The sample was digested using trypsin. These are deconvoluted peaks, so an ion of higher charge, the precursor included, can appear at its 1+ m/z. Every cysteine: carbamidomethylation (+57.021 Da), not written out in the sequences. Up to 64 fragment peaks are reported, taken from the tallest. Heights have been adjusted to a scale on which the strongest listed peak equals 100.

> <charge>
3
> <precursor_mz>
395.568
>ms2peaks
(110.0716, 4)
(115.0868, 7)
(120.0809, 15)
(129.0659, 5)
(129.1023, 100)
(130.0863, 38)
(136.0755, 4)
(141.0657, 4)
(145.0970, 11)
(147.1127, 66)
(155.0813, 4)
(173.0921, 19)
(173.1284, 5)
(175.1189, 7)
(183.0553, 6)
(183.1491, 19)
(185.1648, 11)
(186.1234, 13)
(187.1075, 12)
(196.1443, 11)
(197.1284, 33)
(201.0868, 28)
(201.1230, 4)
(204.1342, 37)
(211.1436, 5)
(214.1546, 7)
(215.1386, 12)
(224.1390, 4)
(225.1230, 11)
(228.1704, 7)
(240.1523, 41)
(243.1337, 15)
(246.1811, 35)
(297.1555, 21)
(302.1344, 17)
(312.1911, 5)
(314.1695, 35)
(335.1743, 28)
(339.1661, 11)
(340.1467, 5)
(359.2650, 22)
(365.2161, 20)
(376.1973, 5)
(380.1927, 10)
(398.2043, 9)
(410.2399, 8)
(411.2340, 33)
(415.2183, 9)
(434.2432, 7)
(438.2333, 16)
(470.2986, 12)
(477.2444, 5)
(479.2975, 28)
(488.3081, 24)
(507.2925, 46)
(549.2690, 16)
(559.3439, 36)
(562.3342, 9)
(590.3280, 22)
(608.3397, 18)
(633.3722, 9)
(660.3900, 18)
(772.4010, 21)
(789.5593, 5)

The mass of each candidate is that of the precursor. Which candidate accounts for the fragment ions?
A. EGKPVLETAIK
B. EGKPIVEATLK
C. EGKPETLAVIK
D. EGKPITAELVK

D = EGKPITAELVK. Number of matched b and y ions: 1 for A, 2 for B, 2 for C and 6 for D.

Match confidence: 99%
Fragment matches:
147.1127 y1
246.1811 y2
359.2650 y3
488.3081 y4
559.3439 y5
660.3900 y6
129.1023 y1-H2O
130.0863 y1-NH3
228.1704 y2-H2O
470.2986 y4-H2O
297.1555 b3-H2O
507.2925 b5-H2O
608.3397 b6-H2O
302.1344 internal-TAE
312.1911 internal-PIT
314.1695 internal-AEL
415.2183 internal-ITAE